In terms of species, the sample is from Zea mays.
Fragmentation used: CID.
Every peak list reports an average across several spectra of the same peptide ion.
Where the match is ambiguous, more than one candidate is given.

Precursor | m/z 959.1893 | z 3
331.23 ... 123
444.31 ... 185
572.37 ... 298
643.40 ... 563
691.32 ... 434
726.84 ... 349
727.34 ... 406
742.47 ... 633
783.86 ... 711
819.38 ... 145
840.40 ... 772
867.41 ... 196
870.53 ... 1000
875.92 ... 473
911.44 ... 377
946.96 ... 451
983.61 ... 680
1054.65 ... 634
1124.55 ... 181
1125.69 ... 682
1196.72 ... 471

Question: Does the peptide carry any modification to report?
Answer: Yes; carbamidomethylation on C4.

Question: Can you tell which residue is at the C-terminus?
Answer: K, lysine.

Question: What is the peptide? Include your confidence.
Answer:
  ILAC[Carbamidomethyl]MHGLEVGAEANLAAAIQVAQLALK, probability 0.99

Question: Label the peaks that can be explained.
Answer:
m/z 331.23: y3
m/z 444.31: y4
m/z 572.37: y5
m/z 643.40: y6
m/z 742.47: y7
m/z 870.53: y8
m/z 983.61: y9
m/z 1054.65: y10
m/z 1125.69: y11
m/z 1196.72: y12
m/z 1124.55: b10
m/z 691.32: b13^2
m/z 726.84: b14^2
m/z 783.86: b15^2
m/z 840.40: b16^2
m/z 875.92: b17^2
m/z 911.44: b18^2
m/z 946.96: b19^2
m/z 867.41: b17-NH3^2
m/z 727.34: b14^2 iso1

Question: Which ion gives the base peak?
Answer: m/z 870.53 is y8: the last 8 residues (QVAQLALK), charge 1+.

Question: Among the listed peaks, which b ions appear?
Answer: b10, b13, b14, b15, b16, b17, b18 and b19.

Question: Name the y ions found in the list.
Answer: y3, y4, y5, y6, y7, y8, y9, y10, y11 and y12.

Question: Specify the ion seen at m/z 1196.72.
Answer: That peak, m/z 1196.72, is y12: the last 12 residues (AAAIQVAQLALK), charge 1+.